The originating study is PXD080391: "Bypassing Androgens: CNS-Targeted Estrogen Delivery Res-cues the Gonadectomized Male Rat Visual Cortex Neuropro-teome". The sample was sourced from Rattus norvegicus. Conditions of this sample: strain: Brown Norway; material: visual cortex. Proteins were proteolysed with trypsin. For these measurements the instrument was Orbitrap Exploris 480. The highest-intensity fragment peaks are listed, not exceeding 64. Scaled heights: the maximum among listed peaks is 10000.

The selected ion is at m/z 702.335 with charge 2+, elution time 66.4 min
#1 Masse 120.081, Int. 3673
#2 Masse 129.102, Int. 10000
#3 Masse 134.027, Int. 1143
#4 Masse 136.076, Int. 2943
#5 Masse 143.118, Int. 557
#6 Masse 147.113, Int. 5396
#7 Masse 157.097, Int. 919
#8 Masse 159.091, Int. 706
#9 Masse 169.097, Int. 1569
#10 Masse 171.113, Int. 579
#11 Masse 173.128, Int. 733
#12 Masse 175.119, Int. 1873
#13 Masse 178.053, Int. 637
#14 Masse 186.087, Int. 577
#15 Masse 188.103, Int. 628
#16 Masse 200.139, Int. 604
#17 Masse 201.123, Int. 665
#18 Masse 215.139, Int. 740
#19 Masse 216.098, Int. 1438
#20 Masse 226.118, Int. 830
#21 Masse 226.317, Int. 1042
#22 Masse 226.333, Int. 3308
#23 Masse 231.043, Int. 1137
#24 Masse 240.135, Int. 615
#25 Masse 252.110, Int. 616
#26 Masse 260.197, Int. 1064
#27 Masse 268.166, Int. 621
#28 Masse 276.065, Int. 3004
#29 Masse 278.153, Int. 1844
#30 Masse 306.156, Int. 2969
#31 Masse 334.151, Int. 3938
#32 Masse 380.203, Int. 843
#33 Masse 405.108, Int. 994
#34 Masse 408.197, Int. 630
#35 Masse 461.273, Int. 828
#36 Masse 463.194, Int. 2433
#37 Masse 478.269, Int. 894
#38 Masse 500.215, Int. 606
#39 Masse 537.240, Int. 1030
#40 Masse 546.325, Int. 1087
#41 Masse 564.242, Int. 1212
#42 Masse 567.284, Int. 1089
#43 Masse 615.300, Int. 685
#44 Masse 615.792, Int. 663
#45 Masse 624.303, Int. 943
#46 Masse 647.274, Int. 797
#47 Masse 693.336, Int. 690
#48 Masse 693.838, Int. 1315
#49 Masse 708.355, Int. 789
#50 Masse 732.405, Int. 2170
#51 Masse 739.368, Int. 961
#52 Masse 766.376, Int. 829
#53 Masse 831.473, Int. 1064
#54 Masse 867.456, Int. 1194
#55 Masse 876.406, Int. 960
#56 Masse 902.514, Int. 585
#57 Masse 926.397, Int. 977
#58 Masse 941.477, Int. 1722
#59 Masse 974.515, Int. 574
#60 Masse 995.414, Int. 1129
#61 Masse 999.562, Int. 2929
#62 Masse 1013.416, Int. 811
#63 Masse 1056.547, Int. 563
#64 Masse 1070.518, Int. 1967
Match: C[Carbamidomethyl]N[Deamidated]EPAVWSQLAK
ID confidence: secure, 99%
Molecular formula: C61H94N16O20S
Theoretical neutral mass: 1402.6551 Da
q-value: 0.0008
Protein match: Clathrin heavy chain 1 (Cltc, P11442)
Taxon: Rattus norvegicus
Measured neutral mass: 1402.655 Da
Peak labels:
m/z 147.11: y1
m/z 546.33: y5
m/z 732.41: y6
m/z 831.47: y7
m/z 902.51: y8
m/z 999.56: y9
m/z 276.07: b2
m/z 405.11: b3
m/z 129.10: y1-18
m/z 200.14: y2-18
m/z 201.12: y2-17
m/z 693.34: parent-18^2
m/z 268.17: PAV internal
m/z 159.09: Imm-W